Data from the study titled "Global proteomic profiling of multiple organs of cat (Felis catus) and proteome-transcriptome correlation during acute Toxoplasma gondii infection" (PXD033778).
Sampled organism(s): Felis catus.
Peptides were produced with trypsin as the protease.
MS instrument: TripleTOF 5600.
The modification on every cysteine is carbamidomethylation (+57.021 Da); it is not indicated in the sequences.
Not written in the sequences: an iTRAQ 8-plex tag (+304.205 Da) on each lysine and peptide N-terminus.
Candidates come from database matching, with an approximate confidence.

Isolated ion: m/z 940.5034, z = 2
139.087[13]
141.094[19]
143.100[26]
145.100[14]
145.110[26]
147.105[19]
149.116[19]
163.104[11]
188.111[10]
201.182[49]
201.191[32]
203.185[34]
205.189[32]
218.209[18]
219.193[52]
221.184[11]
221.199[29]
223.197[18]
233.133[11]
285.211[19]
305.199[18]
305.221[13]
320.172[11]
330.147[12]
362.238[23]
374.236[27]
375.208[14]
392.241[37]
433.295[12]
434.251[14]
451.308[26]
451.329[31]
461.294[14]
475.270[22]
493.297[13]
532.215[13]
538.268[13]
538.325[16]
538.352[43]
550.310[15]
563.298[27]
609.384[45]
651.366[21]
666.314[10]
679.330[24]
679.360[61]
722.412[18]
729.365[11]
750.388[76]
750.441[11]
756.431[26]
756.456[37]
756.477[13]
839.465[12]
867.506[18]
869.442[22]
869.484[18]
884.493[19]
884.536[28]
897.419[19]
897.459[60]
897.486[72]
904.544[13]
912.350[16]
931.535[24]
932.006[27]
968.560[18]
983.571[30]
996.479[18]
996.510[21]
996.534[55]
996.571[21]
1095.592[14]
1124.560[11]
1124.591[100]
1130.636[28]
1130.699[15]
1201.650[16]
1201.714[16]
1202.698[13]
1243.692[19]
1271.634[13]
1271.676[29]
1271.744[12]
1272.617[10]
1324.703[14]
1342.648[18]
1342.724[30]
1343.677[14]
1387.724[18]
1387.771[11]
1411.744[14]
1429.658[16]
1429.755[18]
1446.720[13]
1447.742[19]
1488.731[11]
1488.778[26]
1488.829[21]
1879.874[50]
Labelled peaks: b(1) at 392.24 | b(2) at 493.30 | y(2) at 538.35 | b(3) at 550.31 | y(3) at 609.38 | a(4) at 651.37 | b(4) at 679.36 | b(5) at 750.39 | y(4) at 756.46 | b(6) at 897.46 | p-H2O++ at 931.54 | p-NH3++ at 932.01 | y(6) at 983.57 | b(7) at 996.53 | b(8) at 1124.59 | y(7) at 1130.64 | b(9) at 1271.68 | b(10)-H2O at 1324.70 | y(10) at 1387.77 | b(11) at 1429.76 | y(11) at 1488.78
ID: STGEAFVQFASK, 0.90
Molecular formula: C71[13C]14H134N20[15N]2O25
Calculated monoisotopic mass: 1879.0301 Da
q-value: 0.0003
From protein: RRM domain-containing protein (HNRNPH3, A0ABI7ZBL6)
Residues: 56-67
Stretches of unproven order: none